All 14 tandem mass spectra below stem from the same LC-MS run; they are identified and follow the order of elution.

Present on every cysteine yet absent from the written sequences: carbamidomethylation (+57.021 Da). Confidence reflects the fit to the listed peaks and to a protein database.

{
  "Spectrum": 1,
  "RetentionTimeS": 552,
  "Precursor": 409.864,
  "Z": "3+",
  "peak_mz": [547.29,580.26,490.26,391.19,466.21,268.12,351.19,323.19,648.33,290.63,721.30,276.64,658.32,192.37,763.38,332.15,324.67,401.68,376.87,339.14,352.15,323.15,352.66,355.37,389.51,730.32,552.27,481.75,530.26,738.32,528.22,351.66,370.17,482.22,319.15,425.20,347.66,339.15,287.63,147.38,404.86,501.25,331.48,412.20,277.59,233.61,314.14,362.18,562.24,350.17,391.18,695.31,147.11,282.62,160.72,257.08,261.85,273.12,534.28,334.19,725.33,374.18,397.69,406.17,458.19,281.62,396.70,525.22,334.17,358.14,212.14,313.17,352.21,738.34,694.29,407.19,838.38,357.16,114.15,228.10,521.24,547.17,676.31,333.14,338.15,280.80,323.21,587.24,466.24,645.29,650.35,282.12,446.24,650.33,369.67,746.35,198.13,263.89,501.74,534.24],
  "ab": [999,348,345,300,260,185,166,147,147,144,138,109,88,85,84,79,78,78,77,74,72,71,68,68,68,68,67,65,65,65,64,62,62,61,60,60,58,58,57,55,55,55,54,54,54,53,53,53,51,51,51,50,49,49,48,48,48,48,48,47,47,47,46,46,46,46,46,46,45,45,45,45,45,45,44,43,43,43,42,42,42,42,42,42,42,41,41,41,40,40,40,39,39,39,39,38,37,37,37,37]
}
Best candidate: RGHDNTGVTDR
Estimated confidence: 0.99
Mods: none; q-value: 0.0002; From protein: Peroxisomal ATPase PEX1 (PEX1, O43933); Protein's organism: Homo sapiens
Peaks accounted for: {"y2-NH3": 273.12, "b5-H2O²⁺": 281.62, "b5-NH3²⁺": 282.12, "b5²⁺": 290.63, "a3": 323.19, "y6²⁺": 324.67, "b6-H2O²⁺": 332.15, "b3": 351.19, "b7²⁺": 369.67, "y3": 391.19, "b4": 466.21, "y4": 490.26, "y5-NH3": 530.26, "y5": 547.29, "a5": 552.27, "b5-H2O": 562.24, "b5": 580.26, "y6": 648.33, "b7-NH3": 721.30, "b7": 738.34}

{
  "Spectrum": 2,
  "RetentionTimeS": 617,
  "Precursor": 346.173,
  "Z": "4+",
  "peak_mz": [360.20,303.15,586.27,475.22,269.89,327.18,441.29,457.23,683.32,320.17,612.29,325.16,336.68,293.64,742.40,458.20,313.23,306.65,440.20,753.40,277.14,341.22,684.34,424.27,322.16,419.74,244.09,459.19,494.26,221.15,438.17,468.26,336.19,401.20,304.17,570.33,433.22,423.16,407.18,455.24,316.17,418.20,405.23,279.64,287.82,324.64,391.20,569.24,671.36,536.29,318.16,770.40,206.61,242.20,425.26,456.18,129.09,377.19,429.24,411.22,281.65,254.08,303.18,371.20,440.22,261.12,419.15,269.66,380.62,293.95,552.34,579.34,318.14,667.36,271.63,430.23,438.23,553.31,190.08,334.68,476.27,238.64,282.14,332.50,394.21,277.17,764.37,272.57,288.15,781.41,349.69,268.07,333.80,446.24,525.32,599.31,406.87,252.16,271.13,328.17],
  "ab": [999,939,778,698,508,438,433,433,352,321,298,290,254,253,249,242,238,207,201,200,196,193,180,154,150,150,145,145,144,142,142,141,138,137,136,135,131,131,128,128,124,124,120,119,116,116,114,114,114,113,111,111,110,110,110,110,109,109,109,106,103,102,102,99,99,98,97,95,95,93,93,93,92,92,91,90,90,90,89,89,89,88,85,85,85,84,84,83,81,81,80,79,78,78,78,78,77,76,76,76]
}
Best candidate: YRHEIAHDGQR
Estimated confidence: 0.99
Mods: none; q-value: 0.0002; From protein: Kelch domain-containing protein 10 (KLHDC10, Q6PID8); Protein's organism: Homo sapiens
Peaks accounted for: {"b4²⁺": 293.64, "b2-NH3": 303.15, "y2": 303.18, "y5²⁺": 306.65, "b2": 320.17, "y3": 360.20, "b6-NH3²⁺": 377.19, "y10³⁺": 406.87, "a3": 429.24, "HDGQ internal": 438.17, "b3-NH3": 440.20, "b3": 457.23, "y4-NH3": 458.20, "y4": 475.22, "b4-NH3": 569.24, "b4": 586.27, "y5": 612.29, "y6": 683.32, "a6": 742.40, "b6": 770.40}

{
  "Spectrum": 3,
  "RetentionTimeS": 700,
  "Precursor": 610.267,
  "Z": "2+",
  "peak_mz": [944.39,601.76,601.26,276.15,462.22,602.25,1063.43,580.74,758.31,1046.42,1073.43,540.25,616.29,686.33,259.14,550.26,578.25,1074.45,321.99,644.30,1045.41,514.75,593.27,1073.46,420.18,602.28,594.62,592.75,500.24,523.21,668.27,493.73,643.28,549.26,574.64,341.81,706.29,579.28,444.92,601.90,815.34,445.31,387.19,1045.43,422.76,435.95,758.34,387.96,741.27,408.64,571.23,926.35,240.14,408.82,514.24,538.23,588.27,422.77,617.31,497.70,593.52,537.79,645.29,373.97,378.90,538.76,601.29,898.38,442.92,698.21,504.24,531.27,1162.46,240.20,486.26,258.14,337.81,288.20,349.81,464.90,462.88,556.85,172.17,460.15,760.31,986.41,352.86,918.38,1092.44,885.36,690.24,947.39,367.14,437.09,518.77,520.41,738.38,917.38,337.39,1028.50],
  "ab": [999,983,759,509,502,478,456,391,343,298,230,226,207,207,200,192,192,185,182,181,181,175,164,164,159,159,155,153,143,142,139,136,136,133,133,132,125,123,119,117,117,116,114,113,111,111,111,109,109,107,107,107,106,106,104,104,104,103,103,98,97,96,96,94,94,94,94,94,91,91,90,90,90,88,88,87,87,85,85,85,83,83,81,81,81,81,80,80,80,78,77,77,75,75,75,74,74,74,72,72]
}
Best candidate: RPMEEDGEEK
Estimated confidence: 0.99
Mods: none; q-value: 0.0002; From protein: Interleukin enhancer-binding factor 3 (ILF3, Q12906); Protein's organism: Homo sapiens
Peaks accounted for: {"y2-H2O": 258.14, "y2": 276.15, "y3-H2O": 387.19, "y4": 462.22, "b4": 514.24, "y9-H2O²⁺": 523.21, "precursor-H2O²⁺": 601.26, "precursor-NH3²⁺": 601.76, "b5": 643.28, "y6": 706.29, "b6": 758.31, "b7": 815.34, "b8-H2O": 926.35, "b8": 944.39, "y9-H2O": 1045.41, "y9": 1063.43, "b9": 1073.43}

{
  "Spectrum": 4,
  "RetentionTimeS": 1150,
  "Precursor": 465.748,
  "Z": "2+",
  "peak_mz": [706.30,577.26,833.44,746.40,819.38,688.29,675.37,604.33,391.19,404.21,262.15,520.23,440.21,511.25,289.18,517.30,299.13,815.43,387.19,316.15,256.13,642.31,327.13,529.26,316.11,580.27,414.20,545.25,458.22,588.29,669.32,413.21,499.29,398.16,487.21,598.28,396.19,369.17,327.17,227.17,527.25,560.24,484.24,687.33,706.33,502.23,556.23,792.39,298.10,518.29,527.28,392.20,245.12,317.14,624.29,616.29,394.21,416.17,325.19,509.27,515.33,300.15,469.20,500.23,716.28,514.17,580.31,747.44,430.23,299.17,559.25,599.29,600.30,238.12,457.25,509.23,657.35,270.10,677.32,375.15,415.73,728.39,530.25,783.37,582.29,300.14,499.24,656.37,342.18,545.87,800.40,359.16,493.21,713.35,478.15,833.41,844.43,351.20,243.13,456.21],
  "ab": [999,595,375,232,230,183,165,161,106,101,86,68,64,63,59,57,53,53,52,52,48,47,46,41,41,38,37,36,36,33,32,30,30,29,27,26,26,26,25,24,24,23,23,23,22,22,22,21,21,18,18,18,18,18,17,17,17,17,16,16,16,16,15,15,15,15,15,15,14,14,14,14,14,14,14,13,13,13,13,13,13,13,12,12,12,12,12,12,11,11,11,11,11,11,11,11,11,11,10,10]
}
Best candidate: PSAASIDAAK
Estimated confidence: 0.90
Mods: none
Peaks accounted for: {"b3-H2O": 238.12, "b3": 256.13, "y3": 289.18, "IDA internal": 300.15, "b4": 327.17, "y4-NH3": 387.19, "b5-H2O": 396.19, "y4": 404.21, "b5": 414.20, "y5-H2O": 499.29, "b6-H2O": 509.27, "y5": 517.30, "b6": 527.28, "y6": 604.33, "b7-H2O": 624.29, "b7": 642.31, "y7-H2O": 657.35, "y7": 675.37, "b8": 713.35, "y8-H2O": 728.39, "y8": 746.40, "y9-H2O": 815.43, "y9": 833.44}
Probable second peptide in the scan: LLEGEESR, 2+, precursor 466.74. Ions: b2 227.17, y2 262.15, y4 520.23, y5 577.26, y6 706.30, y7 819.38

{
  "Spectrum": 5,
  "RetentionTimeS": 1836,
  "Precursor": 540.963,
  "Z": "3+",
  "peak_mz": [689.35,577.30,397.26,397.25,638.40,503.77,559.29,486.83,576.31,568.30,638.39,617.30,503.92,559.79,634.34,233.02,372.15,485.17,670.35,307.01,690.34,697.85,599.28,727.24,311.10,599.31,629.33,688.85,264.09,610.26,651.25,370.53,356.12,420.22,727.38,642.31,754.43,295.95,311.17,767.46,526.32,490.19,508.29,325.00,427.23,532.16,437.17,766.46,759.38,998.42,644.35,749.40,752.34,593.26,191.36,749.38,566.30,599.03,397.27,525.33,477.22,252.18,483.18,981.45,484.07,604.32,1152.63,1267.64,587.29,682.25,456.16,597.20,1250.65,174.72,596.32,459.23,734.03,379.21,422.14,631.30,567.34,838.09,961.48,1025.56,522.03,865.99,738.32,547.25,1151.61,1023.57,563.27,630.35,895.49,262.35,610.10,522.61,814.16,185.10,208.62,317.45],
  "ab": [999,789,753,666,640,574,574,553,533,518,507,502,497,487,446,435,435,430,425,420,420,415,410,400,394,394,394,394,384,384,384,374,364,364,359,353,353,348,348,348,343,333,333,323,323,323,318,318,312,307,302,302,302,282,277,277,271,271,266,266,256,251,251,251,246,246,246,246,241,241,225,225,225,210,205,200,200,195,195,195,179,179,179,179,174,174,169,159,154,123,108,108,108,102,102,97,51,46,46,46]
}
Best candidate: LIQDQQEQIQHLK
Estimated confidence: 0.99
Mods: none; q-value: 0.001; From protein: DNA repair protein RAD50 (RAD50, Q92878); Protein's organism: Homo sapiens
Peaks accounted for: {"y3": 397.26, "y8-NH3²⁺": 503.77, "y4-NH3": 508.29, "y9²⁺": 576.31, "y5": 638.40, "y11-H2O²⁺": 688.85, "y11-NH3²⁺": 689.35, "y11²⁺": 697.85, "y6": 766.46, "y7": 895.49, "y8": 1023.57, "y9": 1151.61}

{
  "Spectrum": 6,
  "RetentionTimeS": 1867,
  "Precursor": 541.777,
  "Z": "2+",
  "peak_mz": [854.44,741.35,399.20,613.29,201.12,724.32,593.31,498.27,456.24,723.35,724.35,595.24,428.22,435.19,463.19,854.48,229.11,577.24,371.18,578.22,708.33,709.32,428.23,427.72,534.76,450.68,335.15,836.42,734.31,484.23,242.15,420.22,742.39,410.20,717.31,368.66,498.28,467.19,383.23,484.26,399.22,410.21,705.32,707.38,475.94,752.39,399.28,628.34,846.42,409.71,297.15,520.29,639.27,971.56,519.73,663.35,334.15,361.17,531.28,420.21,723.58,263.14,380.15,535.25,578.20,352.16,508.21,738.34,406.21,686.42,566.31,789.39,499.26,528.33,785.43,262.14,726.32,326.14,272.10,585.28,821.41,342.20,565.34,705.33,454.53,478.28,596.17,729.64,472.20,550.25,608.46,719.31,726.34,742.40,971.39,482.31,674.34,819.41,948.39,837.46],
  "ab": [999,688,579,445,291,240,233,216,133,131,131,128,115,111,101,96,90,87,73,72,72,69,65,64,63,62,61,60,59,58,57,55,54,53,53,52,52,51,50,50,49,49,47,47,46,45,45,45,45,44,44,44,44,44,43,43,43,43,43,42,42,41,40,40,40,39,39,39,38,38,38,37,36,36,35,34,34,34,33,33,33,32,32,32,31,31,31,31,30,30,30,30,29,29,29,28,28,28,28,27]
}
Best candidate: DILQDVHDK
Estimated confidence: 0.99
Mods: none; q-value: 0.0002; From protein: Nuclear pore complex protein Nup205 (NUP205, Q92621); Protein's organism: Homo sapiens
Peaks accounted for: {"a2": 201.12, "y2": 262.14, "b3": 342.20, "DVH internal": 352.16, "y6²⁺": 371.18, "y3": 399.20, "y7²⁺": 427.72, "LQDV internal": 456.24, "DVHD internal": 467.19, "y8²⁺": 484.26, "y4": 498.27, "b5": 585.28, "y5": 613.29, "y6-H2O": 723.35, "y6-NH3": 724.32, "y6": 741.35, "b7": 821.41, "y7-H2O": 836.42, "y7": 854.44}

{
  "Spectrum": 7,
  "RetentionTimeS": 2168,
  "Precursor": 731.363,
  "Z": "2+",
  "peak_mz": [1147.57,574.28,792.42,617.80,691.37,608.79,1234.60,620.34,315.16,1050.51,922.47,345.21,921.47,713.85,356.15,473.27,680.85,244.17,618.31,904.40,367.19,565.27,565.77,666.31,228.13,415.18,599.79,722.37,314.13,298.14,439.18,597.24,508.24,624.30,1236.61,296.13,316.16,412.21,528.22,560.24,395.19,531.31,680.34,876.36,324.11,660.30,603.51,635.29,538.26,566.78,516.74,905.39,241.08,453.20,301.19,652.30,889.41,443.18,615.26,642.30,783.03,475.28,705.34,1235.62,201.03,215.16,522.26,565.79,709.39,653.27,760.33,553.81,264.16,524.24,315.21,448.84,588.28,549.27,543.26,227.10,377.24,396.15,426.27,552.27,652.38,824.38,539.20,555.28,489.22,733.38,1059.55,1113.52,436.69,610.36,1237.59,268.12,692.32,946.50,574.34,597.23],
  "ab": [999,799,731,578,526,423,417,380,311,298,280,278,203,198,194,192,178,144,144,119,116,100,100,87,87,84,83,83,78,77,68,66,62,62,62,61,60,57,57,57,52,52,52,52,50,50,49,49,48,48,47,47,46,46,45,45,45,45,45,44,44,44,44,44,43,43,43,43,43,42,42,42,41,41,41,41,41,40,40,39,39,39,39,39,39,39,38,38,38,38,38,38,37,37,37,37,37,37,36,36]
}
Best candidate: LNSPEETAFQTPK
Estimated confidence: 0.99
Mods: none; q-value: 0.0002; From protein: Nucleoporin NDC1 (NDC1, Q9BTX1); Protein's organism: Homo sapiens
Peaks accounted for: {"PE internal": 227.10, "b2": 228.13, "y2": 244.17, "b3-NH3": 298.14, "SPE internal": 314.13, "b3": 315.16, "y3": 345.21, "PEE internal": 356.15, "b4-NH3": 395.19, "SPEE internal": 443.18, "y4": 473.27, "y9-H2O²⁺": 516.74, "b5-NH3": 524.24, "y10-H2O²⁺": 565.27, "y10-NH3²⁺": 565.77, "y10²⁺": 574.28, "y11-H2O²⁺": 608.79, "y11²⁺": 617.80, "y5": 620.34, "b6-H2O": 652.30, "b6-NH3": 653.27, "y12-NH3²⁺": 666.31, "y6": 691.37, "precursor-H2O²⁺": 722.37, "y7": 792.42, "b8-H2O": 824.38, "y8": 921.47, "y9": 1050.51, "y10": 1147.57, "y11": 1234.60}

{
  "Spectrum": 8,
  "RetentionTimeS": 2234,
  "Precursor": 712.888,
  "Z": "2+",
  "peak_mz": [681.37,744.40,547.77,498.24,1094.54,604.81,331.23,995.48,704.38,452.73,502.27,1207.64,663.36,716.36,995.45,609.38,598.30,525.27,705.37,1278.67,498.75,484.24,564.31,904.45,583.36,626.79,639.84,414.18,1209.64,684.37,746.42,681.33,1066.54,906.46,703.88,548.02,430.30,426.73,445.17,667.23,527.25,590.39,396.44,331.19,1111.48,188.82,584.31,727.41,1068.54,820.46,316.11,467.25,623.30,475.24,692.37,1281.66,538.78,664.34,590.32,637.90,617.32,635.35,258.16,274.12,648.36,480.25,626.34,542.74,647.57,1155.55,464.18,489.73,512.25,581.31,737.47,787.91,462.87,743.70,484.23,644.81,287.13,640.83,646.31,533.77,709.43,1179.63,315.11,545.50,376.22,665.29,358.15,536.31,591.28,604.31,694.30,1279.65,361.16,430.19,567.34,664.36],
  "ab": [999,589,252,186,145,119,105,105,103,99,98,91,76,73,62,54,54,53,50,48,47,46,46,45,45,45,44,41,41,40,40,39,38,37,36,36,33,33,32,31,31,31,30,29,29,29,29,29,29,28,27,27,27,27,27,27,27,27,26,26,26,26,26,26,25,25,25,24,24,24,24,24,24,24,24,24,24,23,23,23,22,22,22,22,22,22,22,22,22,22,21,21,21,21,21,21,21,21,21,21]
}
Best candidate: RPGAALDPGCVLAK
Estimated confidence: 0.90
Mods: only the fixed ones; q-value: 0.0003; From protein: Acetyl-CoA carboxylase 1 (ACACA, Q13085); Protein's organism: Homo sapiens
Peaks accounted for: {"y3": 331.23, "PGCV internal": 414.18, "y4": 430.30, "b10-NH3²⁺": 489.73, "b10²⁺": 498.24, "PGAALD internal": 525.27, "b11²⁺": 547.77, "PGCVLA internal": 598.30, "b12²⁺": 604.31, "y13-NH3²⁺": 626.34, "b13²⁺": 639.84, "b7-H2O": 663.36, "b7-NH3": 664.34, "b7": 681.37, "precursor-H2O²⁺": 703.88, "precursor-NH3²⁺": 704.38, "y7": 744.40, "b10": 995.48, "b11": 1094.54, "a12": 1179.63, "b12": 1207.64, "b13": 1278.67}

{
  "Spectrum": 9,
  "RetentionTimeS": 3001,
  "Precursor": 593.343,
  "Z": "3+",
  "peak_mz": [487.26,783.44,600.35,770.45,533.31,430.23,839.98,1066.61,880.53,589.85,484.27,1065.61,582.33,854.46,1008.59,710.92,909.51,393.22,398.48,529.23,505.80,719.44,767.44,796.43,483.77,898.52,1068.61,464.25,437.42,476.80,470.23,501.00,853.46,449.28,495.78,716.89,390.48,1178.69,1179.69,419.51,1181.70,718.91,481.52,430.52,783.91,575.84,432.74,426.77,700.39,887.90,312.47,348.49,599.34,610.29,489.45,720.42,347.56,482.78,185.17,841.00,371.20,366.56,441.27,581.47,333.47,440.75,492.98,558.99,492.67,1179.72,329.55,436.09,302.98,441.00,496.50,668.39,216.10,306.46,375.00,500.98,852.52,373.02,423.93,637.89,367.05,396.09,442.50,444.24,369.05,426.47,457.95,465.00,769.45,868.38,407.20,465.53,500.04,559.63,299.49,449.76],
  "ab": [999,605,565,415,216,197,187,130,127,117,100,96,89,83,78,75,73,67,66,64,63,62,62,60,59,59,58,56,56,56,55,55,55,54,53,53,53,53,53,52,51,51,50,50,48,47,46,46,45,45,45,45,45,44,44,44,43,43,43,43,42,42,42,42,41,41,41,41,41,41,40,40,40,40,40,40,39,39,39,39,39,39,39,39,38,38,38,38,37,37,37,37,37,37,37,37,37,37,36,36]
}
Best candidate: VLETRPALQGLLGPGTR
Estimated confidence: 0.99
Mods: none; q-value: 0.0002; From protein: Peroxisomal ATPase PEX6 (PEX6, Q13608); Protein's organism: Homo sapiens
Peaks accounted for: {"y4": 430.23, "y9-H2O²⁺": 440.75, "y9²⁺": 449.76, "y5-NH3": 470.23, "y5": 487.26, "b10²⁺": 533.31, "b5-NH3": 582.33, "b11²⁺": 589.85, "b5": 599.34, "y6": 600.35, "y13²⁺": 668.39, "b7": 767.44, "y8": 770.45, "y15²⁺": 783.44, "y16²⁺": 839.98, "b8": 880.53, "y9": 898.52, "b9": 1008.59, "b10": 1065.61, "b11": 1178.69, "y12": 1179.69}

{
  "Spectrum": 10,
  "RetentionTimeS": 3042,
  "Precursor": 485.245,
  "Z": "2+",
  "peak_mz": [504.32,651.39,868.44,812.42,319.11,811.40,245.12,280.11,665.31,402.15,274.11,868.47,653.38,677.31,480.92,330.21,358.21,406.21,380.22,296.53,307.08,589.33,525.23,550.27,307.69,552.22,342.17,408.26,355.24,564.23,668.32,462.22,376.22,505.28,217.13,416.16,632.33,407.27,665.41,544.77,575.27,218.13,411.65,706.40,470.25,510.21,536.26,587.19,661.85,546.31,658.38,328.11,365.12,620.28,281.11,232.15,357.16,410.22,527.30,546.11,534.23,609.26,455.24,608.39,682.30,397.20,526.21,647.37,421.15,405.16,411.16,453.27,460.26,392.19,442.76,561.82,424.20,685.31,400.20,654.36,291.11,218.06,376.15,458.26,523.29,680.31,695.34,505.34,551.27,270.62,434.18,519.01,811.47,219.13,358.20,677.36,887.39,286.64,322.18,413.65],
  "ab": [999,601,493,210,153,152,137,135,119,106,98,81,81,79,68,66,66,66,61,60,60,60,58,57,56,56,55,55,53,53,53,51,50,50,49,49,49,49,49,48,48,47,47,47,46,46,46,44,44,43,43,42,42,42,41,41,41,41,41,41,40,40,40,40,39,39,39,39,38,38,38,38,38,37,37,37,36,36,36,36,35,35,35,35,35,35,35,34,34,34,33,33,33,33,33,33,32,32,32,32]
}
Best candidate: TGCFPFIK
Estimated confidence: 0.99
Mods: only the fixed ones; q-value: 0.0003; From protein: Uncharacterized protein C15orf61 (C15orf61, A6NNL5); Protein's organism: Homo sapiens
Peaks accounted for: {"a3": 291.11, "b3": 319.11, "FPF internal": 392.19, "CFP internal": 405.16, "y6²⁺": 406.21, "y3": 407.27, "y4": 504.32, "FPFI internal": 505.28, "CFPF internal": 552.22, "y5": 651.39, "y6": 811.40, "y7": 868.44}

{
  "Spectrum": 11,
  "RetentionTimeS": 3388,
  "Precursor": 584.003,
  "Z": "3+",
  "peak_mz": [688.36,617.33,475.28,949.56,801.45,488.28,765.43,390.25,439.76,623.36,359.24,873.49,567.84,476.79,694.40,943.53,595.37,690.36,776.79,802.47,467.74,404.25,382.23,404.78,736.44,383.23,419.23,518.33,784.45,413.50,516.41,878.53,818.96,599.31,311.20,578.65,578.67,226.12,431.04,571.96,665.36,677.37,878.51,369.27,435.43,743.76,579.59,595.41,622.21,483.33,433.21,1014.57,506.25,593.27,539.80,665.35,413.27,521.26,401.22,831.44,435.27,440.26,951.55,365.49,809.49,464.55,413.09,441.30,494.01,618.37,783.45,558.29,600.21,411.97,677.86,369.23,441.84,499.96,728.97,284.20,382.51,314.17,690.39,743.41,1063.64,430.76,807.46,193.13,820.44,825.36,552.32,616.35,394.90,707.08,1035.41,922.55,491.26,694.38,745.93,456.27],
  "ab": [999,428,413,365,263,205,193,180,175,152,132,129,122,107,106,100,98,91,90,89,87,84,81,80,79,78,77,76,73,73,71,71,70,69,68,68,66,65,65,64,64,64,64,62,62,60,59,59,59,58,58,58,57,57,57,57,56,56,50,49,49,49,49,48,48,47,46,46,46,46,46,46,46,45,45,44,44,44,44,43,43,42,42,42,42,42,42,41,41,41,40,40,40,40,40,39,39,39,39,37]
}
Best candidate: LAGRPQLAAALAEEALR
Estimated confidence: 0.99
Mods: none; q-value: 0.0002; From protein: tRNA (guanosine(18)-2'-O)-methyltransferase TARBP1 (TARBP1, Q13395); Protein's organism: Homo sapiens
Peaks accounted for: {"LAE internal": 314.17, "y3": 359.24, "y7²⁺": 401.22, "b8²⁺": 404.25, "b9-H2O²⁺": 430.76, "b9²⁺": 439.76, "b10²⁺": 475.28, "y4": 488.28, "a6": 595.37, "y5-H2O": 599.31, "y5": 617.33, "b6": 623.36, "y6": 688.36, "b7": 736.44, "y14-H2O²⁺": 745.93, "y15²⁺": 783.45, "y7": 801.45, "y16²⁺": 818.96, "b9": 878.53, "y9": 943.53, "b10": 949.56, "y10": 1014.57}

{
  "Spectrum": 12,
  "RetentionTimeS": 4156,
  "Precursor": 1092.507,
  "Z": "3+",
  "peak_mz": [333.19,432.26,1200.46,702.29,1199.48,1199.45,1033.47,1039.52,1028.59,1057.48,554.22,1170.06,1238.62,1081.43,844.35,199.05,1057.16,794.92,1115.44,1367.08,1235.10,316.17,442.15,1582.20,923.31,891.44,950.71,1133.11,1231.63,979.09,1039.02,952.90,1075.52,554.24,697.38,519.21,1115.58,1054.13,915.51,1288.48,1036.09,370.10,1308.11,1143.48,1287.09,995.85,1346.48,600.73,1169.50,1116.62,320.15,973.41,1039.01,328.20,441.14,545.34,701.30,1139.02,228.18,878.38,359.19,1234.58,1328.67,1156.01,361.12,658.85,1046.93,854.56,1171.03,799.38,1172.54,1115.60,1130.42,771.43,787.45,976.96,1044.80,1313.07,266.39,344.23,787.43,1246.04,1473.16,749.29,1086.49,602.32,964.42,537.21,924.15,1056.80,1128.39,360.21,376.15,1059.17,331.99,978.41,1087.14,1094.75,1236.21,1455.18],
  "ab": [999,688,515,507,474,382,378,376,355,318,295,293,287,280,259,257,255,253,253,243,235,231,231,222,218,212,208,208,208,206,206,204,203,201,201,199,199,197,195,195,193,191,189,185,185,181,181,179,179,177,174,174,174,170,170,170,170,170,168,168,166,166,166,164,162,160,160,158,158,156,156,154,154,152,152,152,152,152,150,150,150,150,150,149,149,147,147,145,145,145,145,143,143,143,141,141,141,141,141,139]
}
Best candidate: YMNCGQTCIAPDYILCEASLQNQIVWK
Estimated confidence: 0.90
Mods: only the fixed ones; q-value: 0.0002; From protein: Aldehyde dehydrogenase family 3 member A2 (ALDH3A2, P51648); Protein's organism: Homo sapiens
Peaks accounted for: {"y2-NH3": 316.17, "y2": 333.19, "y3": 432.26, "y4": 545.34, "y6": 787.45, "y13²⁺": 794.92, "y7": 915.51, "y8": 1028.59, "y17²⁺": 1039.02, "y17²⁺ 13C": 1039.52, "precursor-H2O³⁺": 1086.49, "b10": 1199.45, "b10 13C": 1200.46}

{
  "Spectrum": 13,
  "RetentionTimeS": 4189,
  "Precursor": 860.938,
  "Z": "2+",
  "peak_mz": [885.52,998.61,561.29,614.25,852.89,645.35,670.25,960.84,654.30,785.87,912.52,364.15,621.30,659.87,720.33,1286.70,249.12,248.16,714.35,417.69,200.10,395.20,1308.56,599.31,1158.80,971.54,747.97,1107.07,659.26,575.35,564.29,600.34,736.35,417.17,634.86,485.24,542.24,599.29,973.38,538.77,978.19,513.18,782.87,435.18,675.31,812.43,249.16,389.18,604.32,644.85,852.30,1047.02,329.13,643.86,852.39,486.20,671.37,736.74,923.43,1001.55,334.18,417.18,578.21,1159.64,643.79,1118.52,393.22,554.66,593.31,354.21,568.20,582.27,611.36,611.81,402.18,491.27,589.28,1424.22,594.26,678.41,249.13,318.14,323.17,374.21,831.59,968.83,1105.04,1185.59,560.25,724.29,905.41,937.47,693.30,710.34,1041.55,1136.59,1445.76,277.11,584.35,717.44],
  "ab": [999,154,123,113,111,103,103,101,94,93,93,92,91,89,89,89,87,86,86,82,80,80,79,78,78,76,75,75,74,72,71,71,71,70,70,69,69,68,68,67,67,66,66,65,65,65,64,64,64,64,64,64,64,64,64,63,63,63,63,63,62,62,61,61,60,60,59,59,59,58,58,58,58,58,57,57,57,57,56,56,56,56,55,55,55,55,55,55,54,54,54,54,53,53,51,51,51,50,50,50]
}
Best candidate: EFSAQCIPALLGWTK
Estimated confidence: 0.99
Mods: only the fixed ones; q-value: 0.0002; From protein: E3 ubiquitin-protein ligase listerin (LTN1, O94822); Protein's organism: Homo sapiens
Peaks accounted for: {"y2": 248.16, "a2": 249.13, "b2": 277.11, "b3": 364.15, "b4-H2O": 417.18, "b4": 435.18, "y4": 491.27, "y11-H2O²⁺": 634.86, "y11²⁺": 643.86, "y6": 717.44, "y8": 885.52, "y9": 998.61, "y11": 1286.70}

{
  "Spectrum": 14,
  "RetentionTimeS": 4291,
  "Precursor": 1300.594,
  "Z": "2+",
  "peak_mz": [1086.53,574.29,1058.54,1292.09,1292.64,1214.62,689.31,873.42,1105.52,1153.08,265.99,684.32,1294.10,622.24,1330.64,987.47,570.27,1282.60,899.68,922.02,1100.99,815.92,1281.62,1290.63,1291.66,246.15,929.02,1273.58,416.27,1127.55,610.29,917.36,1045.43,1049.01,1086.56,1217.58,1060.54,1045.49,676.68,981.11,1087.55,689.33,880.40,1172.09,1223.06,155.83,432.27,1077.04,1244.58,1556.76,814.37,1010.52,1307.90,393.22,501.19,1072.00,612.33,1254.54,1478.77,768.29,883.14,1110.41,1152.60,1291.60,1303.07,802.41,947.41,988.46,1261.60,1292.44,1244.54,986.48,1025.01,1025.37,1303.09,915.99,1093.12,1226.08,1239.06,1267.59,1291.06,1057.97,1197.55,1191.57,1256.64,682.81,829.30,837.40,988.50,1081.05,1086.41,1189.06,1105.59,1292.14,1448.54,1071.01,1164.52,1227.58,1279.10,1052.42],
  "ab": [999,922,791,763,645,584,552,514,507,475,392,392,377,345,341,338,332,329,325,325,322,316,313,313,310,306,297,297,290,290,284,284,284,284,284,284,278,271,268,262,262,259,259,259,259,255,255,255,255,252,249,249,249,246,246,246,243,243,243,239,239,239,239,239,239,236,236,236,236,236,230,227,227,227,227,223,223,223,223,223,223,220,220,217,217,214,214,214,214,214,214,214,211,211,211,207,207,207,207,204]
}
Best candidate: IYDDDFFQNLDGVANALDNVDAR
Estimated confidence: 0.90
Mods: none; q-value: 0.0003; From protein: Ubiquitin-like modifier-activating enzyme 1 (UBA1, P22314); Protein's organism: Homo sapiens
Peaks accounted for: {"y2": 246.15, "y5": 574.29, "b5": 622.24, "y6": 689.33, "y7": 802.41, "y9": 987.47, "y10": 1058.54, "y12": 1214.62, "b10-NH3": 1254.54, "precursor-H2O²⁺": 1291.60, "precursor-NH3²⁺": 1292.09, "y15": 1556.76}

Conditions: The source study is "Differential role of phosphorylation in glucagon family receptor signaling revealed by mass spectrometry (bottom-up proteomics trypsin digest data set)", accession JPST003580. The sample under study is from Homo sapiens. Sample conditions: strain: FreeStyle 293-F; material: cells; treatment: biotinylated GCGR agonist; dose: 1 µM; time: 10 min. Protein digestion was performed with trypsin.